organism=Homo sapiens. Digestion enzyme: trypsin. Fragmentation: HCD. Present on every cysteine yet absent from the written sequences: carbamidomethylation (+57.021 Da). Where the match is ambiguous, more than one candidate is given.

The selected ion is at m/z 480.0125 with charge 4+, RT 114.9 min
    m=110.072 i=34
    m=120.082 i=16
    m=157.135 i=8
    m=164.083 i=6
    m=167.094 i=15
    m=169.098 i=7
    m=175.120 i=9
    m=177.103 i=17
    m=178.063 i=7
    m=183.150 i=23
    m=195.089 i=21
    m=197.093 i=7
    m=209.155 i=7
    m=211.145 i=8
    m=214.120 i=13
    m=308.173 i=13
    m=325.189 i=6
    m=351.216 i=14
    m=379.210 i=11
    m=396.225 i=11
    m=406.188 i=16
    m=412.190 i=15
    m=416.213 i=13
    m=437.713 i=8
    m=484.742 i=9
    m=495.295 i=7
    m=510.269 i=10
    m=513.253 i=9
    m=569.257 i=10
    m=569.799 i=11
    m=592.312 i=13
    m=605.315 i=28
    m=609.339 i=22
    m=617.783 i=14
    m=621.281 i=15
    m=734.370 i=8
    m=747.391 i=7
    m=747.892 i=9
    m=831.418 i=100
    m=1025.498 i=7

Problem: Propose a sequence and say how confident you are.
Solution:
1) VNPLGGAVALGHPLGCTGAR (99%)

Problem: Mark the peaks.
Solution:
mz,ion
175.120,y1
621.281,y6
734.370,y7
831.418,y8
416.213,y8²⁺
484.742,y9²⁺
1025.498,y10
513.253,y10²⁺
569.799,y11²⁺
605.315,y12²⁺
747.391,y16²⁺
214.120,b2
609.339,b7
197.093,b2-NH3
592.312,b7-NH3
167.094,internal-GH-CO
183.150,internal-PL-CO
195.089,internal-GH
211.145,internal-PL
308.173,internal-LGH
325.189,internal-NPL
379.210,internal-ALGH
396.225,internal-PLGGA
495.295,internal-PLGGAV
110.072,imm(H)
747.892,y16²⁺ M+1

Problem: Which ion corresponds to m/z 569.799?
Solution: At m/z 569.799 the ion is y11²⁺, which denotes the last 11 residues (LGHPLGCTGAR), charge 2+.